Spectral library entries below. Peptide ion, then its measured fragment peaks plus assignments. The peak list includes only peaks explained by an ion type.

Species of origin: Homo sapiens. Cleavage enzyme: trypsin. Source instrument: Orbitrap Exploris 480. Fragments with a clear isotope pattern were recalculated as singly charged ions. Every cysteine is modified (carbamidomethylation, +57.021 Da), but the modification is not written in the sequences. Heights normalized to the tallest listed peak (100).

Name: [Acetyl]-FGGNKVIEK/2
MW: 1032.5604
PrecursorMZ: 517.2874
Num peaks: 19
120.081 92 imm. F
129.102 93 y1-18
130.086 62 y1-17
147.113 100 y1
162.091 96 a1
219.112 14 a2
229.097 83 b2-18
258.145 67 y2-18
276.155 40 y2
389.239 32 y3
422.747 17 y8^2+
488.307 21 y4
528.258 12 b5-18
627.323 60 b6-18
645.334 23 b6
740.409 34 b7-18
787.467 70 y7
844.489 57 y8
869.458 12 b8-18
Conf.: highly likely, 90%

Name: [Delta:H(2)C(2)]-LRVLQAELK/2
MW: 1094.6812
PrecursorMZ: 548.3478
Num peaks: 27
129.102 25 y1-18
130.086 18 y1-17
147.113 28 y1
201.087 2 AE internal
242.186 3 y2-18
260.197 26 y2
279.182 3 b2-17
371.229 2 y3-18
378.251 2 b3-17
389.240 2 y3
460.278 2 y4
491.334 2 b4-17
508.361 5 b4
539.344 2 prec-18^2+
608.425 4 a5
636.419 24 b5
679.461 6 a6
690.428 2 b6-17
701.417 2 y6
707.457 25 b6
800.488 6 y7
808.504 21 a7
836.499 83 b7
921.590 13 a8
949.584 17 b8
956.590 3 y8
1095.689 100 prec
Conf.: highly likely, 90%

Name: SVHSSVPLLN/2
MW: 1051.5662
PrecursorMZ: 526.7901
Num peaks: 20
110.071 10 imm. H
133.061 100 y1
183.149 10 PL-28 internal
211.144 15 PL internal
225.098 7 HS internal
229.118 11 y2-17
246.145 25 y2
324.167 21 b3
393.189 9 b4-18
411.199 19 b4
456.283 8 y4
480.221 27 b5-18
498.231 15 b5
579.289 71 b6-18
597.299 47 b6
676.342 18 b7-18
694.352 29 b7
779.441 7 a8
789.426 9 b8-18
807.435 27 b8
Conf.: almost certain, 99%